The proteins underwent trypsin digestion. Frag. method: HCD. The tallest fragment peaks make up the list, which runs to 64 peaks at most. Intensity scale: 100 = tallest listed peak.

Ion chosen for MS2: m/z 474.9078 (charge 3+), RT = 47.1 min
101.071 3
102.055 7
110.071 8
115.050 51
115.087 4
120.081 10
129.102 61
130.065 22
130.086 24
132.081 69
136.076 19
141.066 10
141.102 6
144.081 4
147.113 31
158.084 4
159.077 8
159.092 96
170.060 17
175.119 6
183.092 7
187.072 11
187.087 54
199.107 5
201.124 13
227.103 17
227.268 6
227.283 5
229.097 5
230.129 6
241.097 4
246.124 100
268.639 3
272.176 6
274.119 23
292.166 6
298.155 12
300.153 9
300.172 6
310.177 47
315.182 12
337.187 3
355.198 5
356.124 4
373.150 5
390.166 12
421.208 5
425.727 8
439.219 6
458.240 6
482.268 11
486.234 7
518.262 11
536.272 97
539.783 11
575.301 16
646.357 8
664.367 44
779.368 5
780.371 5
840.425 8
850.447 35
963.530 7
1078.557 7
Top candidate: SWADLWKPEYK - 0.98
PTMs: none
Bonds covered: 9 of 10
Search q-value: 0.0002
Termini: one end was not made by the enzyme
Residues whose order the peaks leave open: S1-W2
Matched peaks: 102.06 = E immonium, 129.10 = y1-H2O, 130.09 = y1-NH3, 136.08 = Y immonium, 147.11 = y1, 159.08 = AD-CO internal, 159.09 = W immonium, 187.07 = AD internal, 199.11 = PE-CO internal, 227.10 = PE internal, 246.12 = a2, 268.64 = y4(2+), 272.18 = LW-CO internal, 274.12 = b2, 292.17 = y2-H2O, 300.17 = LW internal, 310.18 = y2, 315.18 = WK internal, 337.19 = KPE-H2O internal, 355.20 = KPE internal, 373.15 = WAD internal, 390.17 = PEY internal, 421.21 = y3-H2O, 425.73 = y6(2+), 439.22 = y3, 482.27 = y7(2+), 486.23 = WADL internal, 518.26 = y4-H2O, 536.27 = y4, 539.78 = y8(2+), 575.30 = y9(2+), 646.36 = y5-H2O, 664.37 = y5, 850.45 = y6, 963.53 = y7, 1078.56 = y8